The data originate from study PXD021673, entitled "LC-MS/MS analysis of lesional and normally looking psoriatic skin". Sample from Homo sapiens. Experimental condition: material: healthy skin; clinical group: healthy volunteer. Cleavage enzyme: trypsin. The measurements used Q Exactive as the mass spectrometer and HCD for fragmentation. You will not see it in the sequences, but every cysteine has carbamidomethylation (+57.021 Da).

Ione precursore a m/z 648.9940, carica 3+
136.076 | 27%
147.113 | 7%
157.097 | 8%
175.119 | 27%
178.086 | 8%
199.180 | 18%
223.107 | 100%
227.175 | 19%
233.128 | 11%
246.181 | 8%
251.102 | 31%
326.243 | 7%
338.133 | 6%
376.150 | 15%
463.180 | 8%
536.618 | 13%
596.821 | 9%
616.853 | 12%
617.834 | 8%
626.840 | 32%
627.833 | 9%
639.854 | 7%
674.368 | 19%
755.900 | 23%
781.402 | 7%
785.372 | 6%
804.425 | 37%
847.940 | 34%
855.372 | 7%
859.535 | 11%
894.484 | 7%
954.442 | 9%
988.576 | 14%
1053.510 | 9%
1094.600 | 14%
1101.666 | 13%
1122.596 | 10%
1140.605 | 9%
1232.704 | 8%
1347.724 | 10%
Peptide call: SYSPYDMLESIRKEVK - 99%
PTMs: none; Chemical formula: C86H137N21O28S; Theoretical neutral mass: 1943.9663 Da; Error: -3.1 ppm; Bond coverage: 10 of 15; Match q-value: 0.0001; Neutral mass: 1943.960 Da; Order not fixed by the main ion series: S1-Y2, S10-E14
Assigned peaks:
* 136.076 = imm(Y)
* 147.113 = y(1)
* 223.107 = a(2)
* 246.181 = y(2)
* 251.102 = b(2)
* 338.133 = b(3)
* 376.150 = PYD internal
* 463.180 = SPYD internal
* 536.618 = y(13)+++
* 616.853 = y(10)++
* 674.368 = y(11)++
* 755.900 = y(12)++
* 804.425 = y(13)++
* 847.940 = y(14)++
* 859.535 = y(7)
* 988.576 = y(8)
* 1101.666 = y(9)
* 1232.704 = y(10)
* 1347.724 = y(11)